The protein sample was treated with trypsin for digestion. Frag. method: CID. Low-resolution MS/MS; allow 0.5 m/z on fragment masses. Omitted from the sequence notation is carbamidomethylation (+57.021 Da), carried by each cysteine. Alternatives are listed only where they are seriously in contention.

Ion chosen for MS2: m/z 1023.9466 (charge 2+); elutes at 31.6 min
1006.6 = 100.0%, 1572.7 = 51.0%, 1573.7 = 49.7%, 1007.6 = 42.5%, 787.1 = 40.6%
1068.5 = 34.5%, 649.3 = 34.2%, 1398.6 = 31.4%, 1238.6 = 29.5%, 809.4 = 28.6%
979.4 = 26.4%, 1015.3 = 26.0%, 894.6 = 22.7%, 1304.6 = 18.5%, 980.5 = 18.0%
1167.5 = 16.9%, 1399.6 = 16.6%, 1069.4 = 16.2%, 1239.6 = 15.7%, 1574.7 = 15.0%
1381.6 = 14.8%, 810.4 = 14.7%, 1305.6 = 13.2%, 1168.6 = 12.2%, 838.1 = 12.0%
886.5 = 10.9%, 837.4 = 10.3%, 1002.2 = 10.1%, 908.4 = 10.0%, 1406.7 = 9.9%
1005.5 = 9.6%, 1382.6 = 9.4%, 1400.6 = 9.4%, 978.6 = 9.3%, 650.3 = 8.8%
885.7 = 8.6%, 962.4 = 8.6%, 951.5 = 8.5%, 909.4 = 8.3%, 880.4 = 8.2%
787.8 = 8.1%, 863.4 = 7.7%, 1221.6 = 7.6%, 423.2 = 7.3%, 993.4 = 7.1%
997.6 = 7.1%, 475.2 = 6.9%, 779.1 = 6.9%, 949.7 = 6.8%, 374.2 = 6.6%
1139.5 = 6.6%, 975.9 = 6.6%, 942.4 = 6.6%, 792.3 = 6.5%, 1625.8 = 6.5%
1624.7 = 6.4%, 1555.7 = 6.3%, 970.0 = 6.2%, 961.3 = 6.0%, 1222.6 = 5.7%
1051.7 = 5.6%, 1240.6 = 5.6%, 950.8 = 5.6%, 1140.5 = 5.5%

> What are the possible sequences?
CVNTPGNHVCVCPEFEK
Chance of being right: 99%

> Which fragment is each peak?
374.2 [b3]; 423.2 [y3]; 475.2 [b4]; 649.3 [y5]; 650.3 [y5 M+1]; 787.1 [y13^2]; 792.3 [y6-NH3]; 809.4 [y6]; 810.4 [y6 M+1]; 837.4 [y14^2]; 863.4 [b8-NH3]; 880.4 [b8]; 886.5 [b15^2]; 894.6 [y15^2]; 908.4 [y7]; 961.3 [b9-H2O]; 962.4 [b9-NH3]; 979.4 [b9]; 980.5 [b9 M+1]; 1068.5 [y8]; 1069.4 [y8 M+1]; 1139.5 [b10]; 1140.5 [b10 M+1]; 1167.5 [y9]; 1168.6 [y9 M+1]; 1221.6 [b11-NH3]; 1222.6 [b11-NH3 M+1]; 1238.6 [b11]; 1239.6 [b11 M+1]; 1304.6 [y10]; 1305.6 [y10 M+1]; 1381.6 [b12-NH3]; 1382.6 [b12-NH3 M+1]; 1398.6 [b12]; 1399.6 [b12 M+1]; 1555.7 [y13-NH3]; 1572.7 [y13]; 1573.7 [y13 M+1]; 1624.7 [b14]; 1625.8 [b14 M+1]

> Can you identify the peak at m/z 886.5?
mz=886.5; ion=b15^2; description=the first 15 residues (CVNTPGNHVCVCPEF), charge 2+

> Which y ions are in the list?
y3, y5, y6, y7, y8, y9, y10, y13, y14 and y15.